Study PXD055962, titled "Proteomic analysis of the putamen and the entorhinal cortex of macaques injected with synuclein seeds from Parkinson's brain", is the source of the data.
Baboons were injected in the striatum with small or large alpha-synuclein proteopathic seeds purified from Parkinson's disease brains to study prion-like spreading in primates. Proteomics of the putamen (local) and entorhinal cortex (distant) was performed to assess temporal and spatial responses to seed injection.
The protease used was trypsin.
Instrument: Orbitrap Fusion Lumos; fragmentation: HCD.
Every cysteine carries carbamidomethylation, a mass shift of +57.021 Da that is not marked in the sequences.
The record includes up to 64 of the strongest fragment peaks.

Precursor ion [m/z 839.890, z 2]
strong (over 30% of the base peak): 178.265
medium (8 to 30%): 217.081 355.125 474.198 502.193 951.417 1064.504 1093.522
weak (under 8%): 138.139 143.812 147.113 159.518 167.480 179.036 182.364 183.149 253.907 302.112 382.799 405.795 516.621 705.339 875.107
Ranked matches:
1. (pyro)-QENFILGSCGTDQVK | 0.90
Chemical formula: C71H111N19O26S | Cleavages seen: 5 of 14 | From protein: Protein rogdi homolog (ROGDI, A0A096NLH2) | Precursor neutral mass: 1677.765 Da | Residues the ladder does not order: Q1-N3, G7-V14
Matched peaks: 147.11 y(1), 951.42 y(9), 1064.50 y(10), 355.13 b(3), 502.19 b(4), 474.20 a(4)